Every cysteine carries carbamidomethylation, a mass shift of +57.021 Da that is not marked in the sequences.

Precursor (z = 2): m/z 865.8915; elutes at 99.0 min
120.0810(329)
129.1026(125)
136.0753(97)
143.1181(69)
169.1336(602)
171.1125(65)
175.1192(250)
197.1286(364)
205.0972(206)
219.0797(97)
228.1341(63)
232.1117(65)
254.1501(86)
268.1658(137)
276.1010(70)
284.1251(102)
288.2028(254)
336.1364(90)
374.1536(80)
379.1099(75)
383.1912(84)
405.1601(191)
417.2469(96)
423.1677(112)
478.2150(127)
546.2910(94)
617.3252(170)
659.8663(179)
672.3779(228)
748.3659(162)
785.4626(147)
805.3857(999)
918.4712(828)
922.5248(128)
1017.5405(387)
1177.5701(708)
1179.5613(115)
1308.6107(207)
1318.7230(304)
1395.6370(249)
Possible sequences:
1) FGMSMCVLGMAEELR, probability 99%
Modified residues: only the fixed ones | Theoretical neutral mass: 1729.7660 Da | Mass error: +1.4 ppm | Share of listed intensity explained: 65% | Bonds covered: 13 of 14 | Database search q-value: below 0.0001 | Species: Myxococcus xanthus | Order not fixed by the main ion series: F1-G2
Ion assignments: 175.12 (y1 +R); 288.20 (y2 +L); 417.25 (y3 +E); 546.29 (y4 +E); 617.33 (y5 +A); 748.37 (y6 +M); 805.39 (y7 +G); 918.47 (y8 +L); 1017.54 (y9 +V); 1177.57 (y10 +C); 1308.61 (y11 +M); 1395.64 (y12 +S); 205.10 (b2 +FG); 336.14 (b3 +M); 423.17 (b4 +S); 405.16 (b4-H2O); 143.12 (int LG-CO); 171.11 (int LG); 219.08 (int MS); 276.10 (int GMS); 379.11 (int SMC); 120.08 (immonium F)

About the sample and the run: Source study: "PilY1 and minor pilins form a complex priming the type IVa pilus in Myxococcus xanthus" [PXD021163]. Material from Myxococcus xanthus DK 1622 was analysed. Cleavage enzyme: trypsin. Acquisition was done on Q Exactive.